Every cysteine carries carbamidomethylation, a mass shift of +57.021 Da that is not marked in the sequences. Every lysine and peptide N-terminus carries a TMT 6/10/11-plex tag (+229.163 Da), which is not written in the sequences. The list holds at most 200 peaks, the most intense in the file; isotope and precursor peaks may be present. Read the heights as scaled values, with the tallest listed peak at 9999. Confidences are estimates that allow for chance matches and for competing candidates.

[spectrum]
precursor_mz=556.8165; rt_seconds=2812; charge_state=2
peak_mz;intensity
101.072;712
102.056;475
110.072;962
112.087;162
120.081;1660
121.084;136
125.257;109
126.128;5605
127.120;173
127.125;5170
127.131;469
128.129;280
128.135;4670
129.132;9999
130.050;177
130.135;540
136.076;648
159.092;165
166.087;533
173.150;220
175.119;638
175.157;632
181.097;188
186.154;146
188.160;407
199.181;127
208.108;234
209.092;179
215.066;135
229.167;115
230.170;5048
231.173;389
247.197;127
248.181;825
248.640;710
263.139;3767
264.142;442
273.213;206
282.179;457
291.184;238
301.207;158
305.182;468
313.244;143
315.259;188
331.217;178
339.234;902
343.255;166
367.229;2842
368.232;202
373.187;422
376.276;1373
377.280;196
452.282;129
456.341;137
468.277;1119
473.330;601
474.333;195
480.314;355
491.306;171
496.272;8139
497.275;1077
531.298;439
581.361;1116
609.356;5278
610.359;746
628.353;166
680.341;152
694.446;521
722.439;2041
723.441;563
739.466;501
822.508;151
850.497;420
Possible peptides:
#1 HELLQPF (0.98)
Theoretical neutral mass: 1111.6229 Da; Explained intensity: 84%; Cleavages seen: 6 of 6; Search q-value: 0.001
Matched peaks: reporter ion at 129.132 | b_2 at 496.272 | reporter ion at 126.128 | b_3 at 609.356 | reporter ion at 127.125 | tag ion at 230.170 | reporter ion at 128.135 | y_2 at 263.139 | b_1 at 367.229 | b_4 at 722.439 | immonium F at 120.081 | a_2 at 468.277 | a_3 at 581.361 | b_2 13C at 497.275 | immonium H at 110.072 | a_1 at 339.234 | b_3 13C at 610.359 | immonium Q at 101.072 | b_4 13C at 723.441 | reporter ion at 130.135 | y_1 at 166.087 | a_4 at 694.446 | immonium E at 102.056 | reporter ion at 127.131 | y_2 13C at 264.142 | y_3-H2O at 373.187 | b_5 at 850.497 | tag ion 13C at 231.173 | reporter ion at 128.129 | b_1 13C at 368.232 | reporter ion at 127.120 | a_5 at 822.508 | immonium F 13C at 121.084

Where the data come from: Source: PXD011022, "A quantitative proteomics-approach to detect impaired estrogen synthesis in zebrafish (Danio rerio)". The sample comes from Danio rerio. The sample: material: testis; time: 21 days exposure. Digestion was done with trypsin. Tandem mass spectra were obtained on Q Exactive.